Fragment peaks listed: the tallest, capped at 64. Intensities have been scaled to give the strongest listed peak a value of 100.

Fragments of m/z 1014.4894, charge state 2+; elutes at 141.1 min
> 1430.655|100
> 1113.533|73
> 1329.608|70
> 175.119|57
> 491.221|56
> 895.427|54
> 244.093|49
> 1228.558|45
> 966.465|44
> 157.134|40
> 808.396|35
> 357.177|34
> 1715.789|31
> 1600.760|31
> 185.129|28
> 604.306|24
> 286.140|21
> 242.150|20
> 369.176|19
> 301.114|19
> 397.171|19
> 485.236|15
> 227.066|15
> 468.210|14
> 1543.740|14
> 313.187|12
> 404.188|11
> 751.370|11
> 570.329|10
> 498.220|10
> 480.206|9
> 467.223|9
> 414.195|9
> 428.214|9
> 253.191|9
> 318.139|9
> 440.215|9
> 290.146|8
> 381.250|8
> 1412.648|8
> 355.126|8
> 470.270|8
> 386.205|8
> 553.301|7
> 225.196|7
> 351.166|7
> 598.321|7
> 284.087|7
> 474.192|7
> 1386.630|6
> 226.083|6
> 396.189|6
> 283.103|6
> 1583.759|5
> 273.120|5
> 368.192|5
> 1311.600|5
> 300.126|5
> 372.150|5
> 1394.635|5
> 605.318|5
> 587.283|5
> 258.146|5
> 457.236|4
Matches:
1) ALQDGLTTDFASGFISNDR (99%)
Modifications: none; Chemical formula: C87H134N24O32; Precursor error: +2.3 ppm; Share of listed intensity explained: 81%; Source protein: Secreted protein (CELE_ZC373.2, Q23258); Taxon: Caenorhabditis elegans; Observed mass: 2026.964 Da
Fragment matches:
- y1 +R, 175.119
- y2 +D, 290.146
- y3 +N, 404.188
- y4 +S, 491.221
- y5 +I, 604.306
- y6 +F, 751.370
- y7 +G, 808.396
- y8 +S, 895.427
- y9 +A, 966.465
- y10 +F, 1113.533
- y11 +D, 1228.558
- y12 +T, 1329.608
- y13 +T, 1430.655
- y14 +L, 1543.740
- y15 +G, 1600.760
- y16 +D, 1715.789
- b2 +AL, 185.129
- b3 +Q, 313.187
- b4 +D, 428.214
- b5 +G, 485.236
- b6 +L, 598.321
- y2-NH3, 273.120
- y4-NH3, 474.192
- y5-NH3, 587.283
- y12-H2O, 1311.600
- y13-H2O, 1412.648
- b5-H2O, 467.223
- b5-NH3, 468.210
- a2, 157.134
- a6, 570.329
- internal LQ, 242.150
- internal QD, 244.093
- internal DGL, 286.140
- internal QDG, 301.114
- internal LQD, 357.177

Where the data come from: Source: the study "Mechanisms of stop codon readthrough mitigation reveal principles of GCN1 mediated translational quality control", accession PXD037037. Organisms in this study: Caenorhabditis elegans and Homo sapiens. Digestion enzyme: trypsin. Instrument and fragmentation method: Q Exactive HF, HCD.